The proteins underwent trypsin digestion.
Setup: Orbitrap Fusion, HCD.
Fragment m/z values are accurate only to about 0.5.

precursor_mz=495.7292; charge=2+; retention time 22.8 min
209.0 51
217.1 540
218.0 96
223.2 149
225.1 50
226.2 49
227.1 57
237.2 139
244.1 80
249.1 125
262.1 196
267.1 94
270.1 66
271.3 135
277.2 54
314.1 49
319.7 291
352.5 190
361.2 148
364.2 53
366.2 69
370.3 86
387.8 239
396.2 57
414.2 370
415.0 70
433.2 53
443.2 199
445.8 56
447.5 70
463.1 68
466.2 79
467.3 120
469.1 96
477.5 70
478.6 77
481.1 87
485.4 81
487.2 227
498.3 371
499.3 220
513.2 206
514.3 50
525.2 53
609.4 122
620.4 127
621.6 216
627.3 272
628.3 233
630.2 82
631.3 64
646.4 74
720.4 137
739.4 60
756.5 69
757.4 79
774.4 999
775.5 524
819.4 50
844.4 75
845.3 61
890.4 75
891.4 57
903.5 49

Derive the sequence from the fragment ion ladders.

The precursor is at m/z 495.7292, its charge is 2+, and its neutral mass is 989.444 Da.

Series: y; read from: C-terminus; start: water plus a proton (19.018):
y2 262.1: +243.1 = possibly D + K/Q, or E + N, or G + W, or R + S
y3 361.2: +99.1 = V
y4 498.3: +137.1 = H
y5 627.3: +129.0 = E
y6 774.4: +147.1 = F
y7 903.5: +129.1 = E
MH+ - last y ion: 87.0 = S

For the b series, read from the N-terminus and start from a proton (1.007):
b2 217.1: +216.1 = possibly C + L/I, or D + T, or E + S
b3 364.2: +147.1 = F
b5 630.2: +266.0 = possibly C + Y, or E + H
b7 844.4: +214.2 = possibly D + V, or L/I + T
Last b ion to whole peptide (MH+, less water): 128.0 = K/Q

b 844.4 plus y 262.1 differs from the neutral mass plus two protons by 115.0 = D

Peptide: SEFEHVDK | calculated mass: 989.445 Da. These steps cannot tell K from Q.

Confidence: confident, 99%
Fragment annotation:
b2: 217.1
y2: 262.1
y3: 361.2
b3: 364.2
y6 2+: 387.8
y4: 498.3
y5: 627.3
b5: 630.2
y6-NH3: 757.4
y6: 774.4
y6 13C: 775.5
b7: 844.4
y7: 903.5